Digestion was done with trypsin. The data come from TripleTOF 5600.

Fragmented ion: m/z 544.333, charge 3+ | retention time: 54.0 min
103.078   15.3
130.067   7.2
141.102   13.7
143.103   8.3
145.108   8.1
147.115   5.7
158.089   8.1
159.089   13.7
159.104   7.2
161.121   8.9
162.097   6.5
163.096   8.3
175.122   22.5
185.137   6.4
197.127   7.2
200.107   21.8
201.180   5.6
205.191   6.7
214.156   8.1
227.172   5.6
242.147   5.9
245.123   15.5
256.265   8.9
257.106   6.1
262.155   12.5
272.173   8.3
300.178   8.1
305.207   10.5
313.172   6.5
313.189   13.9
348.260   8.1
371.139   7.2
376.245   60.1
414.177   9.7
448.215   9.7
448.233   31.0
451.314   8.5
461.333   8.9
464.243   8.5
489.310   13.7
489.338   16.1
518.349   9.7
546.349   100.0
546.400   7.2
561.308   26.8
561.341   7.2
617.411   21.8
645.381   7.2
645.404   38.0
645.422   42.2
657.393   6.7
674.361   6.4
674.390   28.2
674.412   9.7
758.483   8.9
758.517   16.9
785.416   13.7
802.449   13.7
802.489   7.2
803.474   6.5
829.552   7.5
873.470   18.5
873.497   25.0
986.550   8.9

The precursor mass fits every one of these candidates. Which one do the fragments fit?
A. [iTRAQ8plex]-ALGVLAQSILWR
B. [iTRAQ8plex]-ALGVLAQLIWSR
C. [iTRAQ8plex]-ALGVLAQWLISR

B, that is, [iTRAQ8plex]-ALGVLAQLIWSR. Matched ions (b and y): 10 for A, 13 for B and 11 for C.

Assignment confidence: 99%
Labelled peaks: 546.349 b3+, 376.245 b1+, 645.422 b4+, 448.233 y3+, 674.390 y5+, 561.308 y4+, 873.497 y7+, 175.122 y1+, 758.517 b5+, 489.338 b2+, 245.123 y2-NH3+, 313.189 internal LAQ, 785.416 y6-NH3+, 159.089 Imm-W, 802.449 y6+, 262.155 y2+, 461.333 a2+, 348.260 a1+, 829.552 b6+